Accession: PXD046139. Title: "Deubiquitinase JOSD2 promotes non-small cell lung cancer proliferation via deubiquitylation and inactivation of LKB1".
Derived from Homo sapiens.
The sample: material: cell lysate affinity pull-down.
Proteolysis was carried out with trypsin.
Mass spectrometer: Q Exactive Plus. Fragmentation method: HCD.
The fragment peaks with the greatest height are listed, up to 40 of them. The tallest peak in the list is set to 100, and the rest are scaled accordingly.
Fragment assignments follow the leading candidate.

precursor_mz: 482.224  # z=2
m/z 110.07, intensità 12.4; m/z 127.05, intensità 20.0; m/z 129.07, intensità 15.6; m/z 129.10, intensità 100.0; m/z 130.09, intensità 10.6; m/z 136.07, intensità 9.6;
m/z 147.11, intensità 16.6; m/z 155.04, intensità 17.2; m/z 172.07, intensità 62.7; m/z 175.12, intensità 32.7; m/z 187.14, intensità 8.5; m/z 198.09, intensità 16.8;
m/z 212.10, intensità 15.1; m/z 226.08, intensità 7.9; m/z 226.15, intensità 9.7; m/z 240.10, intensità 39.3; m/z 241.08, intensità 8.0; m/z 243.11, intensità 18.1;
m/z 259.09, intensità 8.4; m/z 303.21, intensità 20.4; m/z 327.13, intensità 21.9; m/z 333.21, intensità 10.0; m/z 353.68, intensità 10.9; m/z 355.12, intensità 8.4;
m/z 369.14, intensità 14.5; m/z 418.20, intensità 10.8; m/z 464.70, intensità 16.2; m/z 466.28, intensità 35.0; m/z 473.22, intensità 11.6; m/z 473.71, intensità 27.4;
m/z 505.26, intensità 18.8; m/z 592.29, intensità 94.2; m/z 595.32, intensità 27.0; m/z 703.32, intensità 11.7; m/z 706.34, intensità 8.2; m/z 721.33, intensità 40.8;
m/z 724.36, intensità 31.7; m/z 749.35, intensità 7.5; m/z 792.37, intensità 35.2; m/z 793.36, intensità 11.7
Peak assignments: 129.10: y1-H2O, 592.29: y6, 172.07: b2, 721.33: y7, 792.37: y8, 505.26: y5, 243.11: b3, 155.04: b2-NH3, 147.11: y1, 703.32: y7-H2O, 473.22: precursor-H2O++, 130.09: y1-NH3, 355.12: b4-NH3, 226.08: b3-NH3
Proposed sequence: GNAESGDSVK
Match confidence: high, 99%
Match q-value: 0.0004; From protein: SR-related and CTD-associated factor 4 (SCAF4, O95104); Location: 794-803; Species: Homo sapiens